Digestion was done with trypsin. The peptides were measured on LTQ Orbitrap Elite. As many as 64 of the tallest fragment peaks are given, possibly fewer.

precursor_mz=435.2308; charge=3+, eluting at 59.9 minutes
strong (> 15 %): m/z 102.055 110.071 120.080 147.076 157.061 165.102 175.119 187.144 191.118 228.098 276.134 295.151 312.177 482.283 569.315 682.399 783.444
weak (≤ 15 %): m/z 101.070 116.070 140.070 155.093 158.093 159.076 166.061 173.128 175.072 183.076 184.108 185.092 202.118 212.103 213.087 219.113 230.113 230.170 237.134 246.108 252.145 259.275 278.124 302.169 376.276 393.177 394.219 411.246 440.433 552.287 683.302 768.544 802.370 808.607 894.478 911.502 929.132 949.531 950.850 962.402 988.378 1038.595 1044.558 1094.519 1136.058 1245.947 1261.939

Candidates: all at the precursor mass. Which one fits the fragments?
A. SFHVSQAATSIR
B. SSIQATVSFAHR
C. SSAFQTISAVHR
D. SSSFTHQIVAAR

C = SSAFQTISAVHR.

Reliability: 99%
Explained peaks: imm Q at 101.070 | imm H at 110.071 | imm F at 120.080 | a2 at 147.076 | b2-18 at 157.061 | y1-17 at 158.093 | internal SA at 159.076 | b2 at 175.072 | y1 at 175.119 | internal AF-28 at 191.118 | internal QT-28 at 202.118 | internal QT-18 at 212.103 | internal AF at 219.113 | b3-18 at 228.098 | internal QT at 230.113 | internal VH at 237.134 | b3 at 246.108 | internal FQ at 276.134 | y2-17 at 295.151 | internal TIS at 302.169 | y2 at 312.177 | b4 at 393.177 | y3-17 at 394.219 | y3 at 411.246 | y4 at 482.283 | y5-17 at 552.287 | y5 at 569.315 | y6 at 682.399 | y7 at 783.444 | y8-17 at 894.478 | y8 at 911.502